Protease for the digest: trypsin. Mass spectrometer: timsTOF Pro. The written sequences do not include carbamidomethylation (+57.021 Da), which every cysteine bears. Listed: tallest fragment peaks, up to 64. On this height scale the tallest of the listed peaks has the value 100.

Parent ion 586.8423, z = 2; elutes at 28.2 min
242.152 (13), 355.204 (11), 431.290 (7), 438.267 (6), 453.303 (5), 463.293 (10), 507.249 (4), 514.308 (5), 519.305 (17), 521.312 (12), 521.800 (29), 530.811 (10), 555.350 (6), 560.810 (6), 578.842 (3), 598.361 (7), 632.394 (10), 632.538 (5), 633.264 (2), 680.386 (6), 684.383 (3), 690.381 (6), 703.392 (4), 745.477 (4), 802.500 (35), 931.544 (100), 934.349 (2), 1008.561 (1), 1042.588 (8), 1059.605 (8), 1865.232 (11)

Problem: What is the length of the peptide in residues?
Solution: 11 residues.

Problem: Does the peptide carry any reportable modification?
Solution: No, none to report.

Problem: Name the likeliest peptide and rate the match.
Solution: LQEGLIALSTK
Match confidence: 0.99

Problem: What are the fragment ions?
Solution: 519.31 is y5, 632.39 is y6, 745.48 is y7, 802.50 is y8, 931.54 is y9, 1059.61 is y10, 242.15 is b2, 1042.59 is y10-17, 1008.56 is b10-18

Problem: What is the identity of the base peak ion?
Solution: mz=931.544; ion=y9; description=the last 9 residues (EGLIALSTK), charge 1+

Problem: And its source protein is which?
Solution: Carrier domain-containing protein (PDIGIT_LOCUS15739, A0A9W4XVL8), residues 2426 to 2436.

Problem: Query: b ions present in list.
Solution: b2.

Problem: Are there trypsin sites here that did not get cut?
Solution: No, none.